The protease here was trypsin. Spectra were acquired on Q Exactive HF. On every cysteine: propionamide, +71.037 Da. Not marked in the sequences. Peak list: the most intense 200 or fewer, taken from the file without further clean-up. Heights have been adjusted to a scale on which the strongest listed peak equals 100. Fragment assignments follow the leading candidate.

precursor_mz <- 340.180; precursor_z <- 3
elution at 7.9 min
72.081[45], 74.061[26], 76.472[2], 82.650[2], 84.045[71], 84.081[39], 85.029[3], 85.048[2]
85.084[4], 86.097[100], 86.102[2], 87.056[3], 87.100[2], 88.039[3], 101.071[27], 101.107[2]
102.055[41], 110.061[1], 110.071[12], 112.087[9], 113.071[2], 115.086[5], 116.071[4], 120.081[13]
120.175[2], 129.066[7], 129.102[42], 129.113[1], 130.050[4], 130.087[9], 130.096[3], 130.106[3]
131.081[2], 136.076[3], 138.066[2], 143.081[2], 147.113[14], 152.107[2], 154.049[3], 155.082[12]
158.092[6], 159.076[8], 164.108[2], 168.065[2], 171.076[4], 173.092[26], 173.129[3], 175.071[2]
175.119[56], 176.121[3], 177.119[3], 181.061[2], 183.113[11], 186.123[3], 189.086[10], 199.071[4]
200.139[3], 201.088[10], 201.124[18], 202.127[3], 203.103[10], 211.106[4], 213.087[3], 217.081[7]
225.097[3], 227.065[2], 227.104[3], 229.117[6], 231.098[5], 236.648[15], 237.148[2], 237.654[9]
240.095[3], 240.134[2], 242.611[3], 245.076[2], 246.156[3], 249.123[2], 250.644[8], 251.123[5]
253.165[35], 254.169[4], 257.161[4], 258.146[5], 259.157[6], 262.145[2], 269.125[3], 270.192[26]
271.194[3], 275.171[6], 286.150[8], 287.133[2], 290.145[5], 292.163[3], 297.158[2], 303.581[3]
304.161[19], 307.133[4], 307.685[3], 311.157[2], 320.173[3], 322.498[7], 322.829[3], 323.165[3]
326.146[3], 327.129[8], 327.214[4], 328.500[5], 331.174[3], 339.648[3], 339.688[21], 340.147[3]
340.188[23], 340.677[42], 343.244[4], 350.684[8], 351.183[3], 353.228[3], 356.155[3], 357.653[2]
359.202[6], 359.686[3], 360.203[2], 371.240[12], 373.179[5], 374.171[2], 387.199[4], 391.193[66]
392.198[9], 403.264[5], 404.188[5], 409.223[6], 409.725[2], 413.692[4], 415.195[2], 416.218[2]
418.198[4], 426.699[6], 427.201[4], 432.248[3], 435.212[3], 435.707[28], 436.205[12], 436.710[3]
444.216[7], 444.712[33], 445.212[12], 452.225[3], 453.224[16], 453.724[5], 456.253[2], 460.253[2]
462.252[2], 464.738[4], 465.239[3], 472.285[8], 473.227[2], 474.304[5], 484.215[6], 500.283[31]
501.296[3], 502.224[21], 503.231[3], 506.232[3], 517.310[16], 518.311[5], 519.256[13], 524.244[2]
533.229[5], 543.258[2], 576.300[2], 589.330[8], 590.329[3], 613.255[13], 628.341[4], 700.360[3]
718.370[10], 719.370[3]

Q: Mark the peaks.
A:
74.061	imm(T)
84.045	imm(E-H2O)
85.048	imm(E-H2O) isotope
86.097	imm(L/I)
87.100	imm(L/I) isotope
101.071	imm(Q)
102.055	imm(E)
112.087	imm(R-NH3)
129.113	imm(R)
158.092	y1-NH3
175.119	y1
176.121	y1 isotope
177.119	b3-H2O 2+
186.123	b3 2+
250.644	b4 2+
251.123	y4-H2O 2+
253.165	b2-NH3
254.169	b2-NH3 isotope
270.192	b2
271.194	b2 isotope
286.150	y2-H2O
287.133	y2-NH3
304.161	y2
343.244	a3
353.228	b3-H2O
371.240	b3
373.179	y3-H2O
374.171	y3-NH3
387.199	internal-RTE
391.193	y3
392.198	y3 isotope
444.216	y7-H2O 2+
444.712	y7-NH3 2+
445.212	y7-NH3 2+ isotope
453.224	y7 2+
453.724	y7 2+ isotope
472.285	a4
500.283	b4
502.224	y4-NH3
503.231	y4-NH3 isotope
519.256	y4
628.341	b5

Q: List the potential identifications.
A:
- LRTEQSER | 0.99

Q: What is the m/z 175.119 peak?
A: m/z 175.119 = y1; the last residue (R), charge 1+.

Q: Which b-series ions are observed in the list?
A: b2, b3, b4 and b5.

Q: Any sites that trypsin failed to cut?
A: 1 missed, following R2.

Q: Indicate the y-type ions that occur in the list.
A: y1, y2, y3, y4 and y7.